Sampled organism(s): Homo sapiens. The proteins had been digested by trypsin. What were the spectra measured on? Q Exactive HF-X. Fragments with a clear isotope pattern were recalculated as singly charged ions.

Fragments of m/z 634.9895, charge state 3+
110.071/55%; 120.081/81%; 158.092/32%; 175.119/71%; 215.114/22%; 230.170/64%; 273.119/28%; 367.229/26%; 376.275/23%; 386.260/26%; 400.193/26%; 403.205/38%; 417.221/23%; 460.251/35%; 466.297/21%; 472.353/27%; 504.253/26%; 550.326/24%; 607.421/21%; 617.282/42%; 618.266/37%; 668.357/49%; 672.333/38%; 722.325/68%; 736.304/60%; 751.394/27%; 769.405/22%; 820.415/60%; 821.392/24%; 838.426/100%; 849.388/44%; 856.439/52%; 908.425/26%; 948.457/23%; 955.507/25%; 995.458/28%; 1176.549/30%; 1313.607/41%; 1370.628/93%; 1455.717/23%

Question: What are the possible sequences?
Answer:
* (+229.16)-HVSDTSVVLSMDNNR - 0.99

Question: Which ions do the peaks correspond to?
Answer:
| m/z | ion |
|---|---|
| 838.426 | b6-H2O |
| 175.119 | y1 |
| 230.170 | whole tag |
| 736.304 | y6 |
| 110.071 | H immonium |
| 856.439 | b6 |
| 668.357 | b4 |
| 849.388 | y7 |
| 403.205 | y3 |
| 158.092 | y1-NH3 |
| 751.394 | b5-H2O |
| 367.229 | b1 |
| 955.507 | b7 |
| 948.457 | y8 |
| 769.405 | b5 |
| 466.297 | b2 |

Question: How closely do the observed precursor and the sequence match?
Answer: Since the calculated m/z is 634.9895, the error works out to -0.1 ppm.